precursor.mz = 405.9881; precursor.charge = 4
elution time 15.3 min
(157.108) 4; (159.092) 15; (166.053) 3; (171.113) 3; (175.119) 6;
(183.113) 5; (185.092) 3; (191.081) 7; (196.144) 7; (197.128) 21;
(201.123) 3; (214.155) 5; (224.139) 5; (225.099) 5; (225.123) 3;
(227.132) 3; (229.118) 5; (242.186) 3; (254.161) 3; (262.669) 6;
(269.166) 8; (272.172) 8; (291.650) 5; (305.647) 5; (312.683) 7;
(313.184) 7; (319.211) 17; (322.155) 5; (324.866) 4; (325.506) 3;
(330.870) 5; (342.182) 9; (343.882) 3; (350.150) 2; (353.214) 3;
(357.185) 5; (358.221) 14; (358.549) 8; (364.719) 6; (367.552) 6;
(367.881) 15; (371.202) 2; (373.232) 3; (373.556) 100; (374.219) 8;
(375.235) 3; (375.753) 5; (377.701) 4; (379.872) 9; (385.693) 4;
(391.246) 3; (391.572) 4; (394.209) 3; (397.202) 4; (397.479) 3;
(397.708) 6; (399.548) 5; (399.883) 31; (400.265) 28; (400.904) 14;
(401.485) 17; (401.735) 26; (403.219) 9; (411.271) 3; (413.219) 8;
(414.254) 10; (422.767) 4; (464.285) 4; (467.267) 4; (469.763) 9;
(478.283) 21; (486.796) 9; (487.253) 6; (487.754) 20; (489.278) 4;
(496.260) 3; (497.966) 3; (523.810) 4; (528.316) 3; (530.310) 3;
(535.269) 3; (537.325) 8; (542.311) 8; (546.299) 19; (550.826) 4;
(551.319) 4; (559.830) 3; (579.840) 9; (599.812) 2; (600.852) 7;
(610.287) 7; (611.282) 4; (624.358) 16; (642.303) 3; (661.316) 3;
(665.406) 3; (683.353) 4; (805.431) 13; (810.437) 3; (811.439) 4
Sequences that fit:
  EGKRVLIAAHGNSLR, probable
Mods: none
Molecular formula: C69H121N25O20
Theoretical neutral mass: 1619.9220 Da
Mass error: +0.8 ppm
Explained intensity: 15%
Cleavages seen: 9 of 14
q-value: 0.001
Organism: Homo sapiens
Measured neutral mass: 1619.923 Da
Identified fragments:
401.735  precursor-NH3++++
546.299  y5
401.485  precursor-H2O++++
342.182  y6++
469.763  y9++
413.219  y8++
175.119  y1
489.278  y4
157.108  y1-H2O
377.701  y7++
683.353  y6
227.132  b4-H2O++
665.406  b6-H2O
497.966  y14+++
375.235  y3
Likely interfering peptide: QLYWSHPRK [z=3] - y3 400.265, y4 537.325, y5 624.358, y6 810.437

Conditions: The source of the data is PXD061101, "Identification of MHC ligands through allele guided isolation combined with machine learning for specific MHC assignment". Sample organism: Homo sapiens. The sample: strain: LP-1; material: cell line MHC class I immunopeptides; extract: sequential acetonitrile elution (mix). No digest: the peptides were measured without adding a protease. Instrument used: Q Exactive. Fragmentation used: HCD.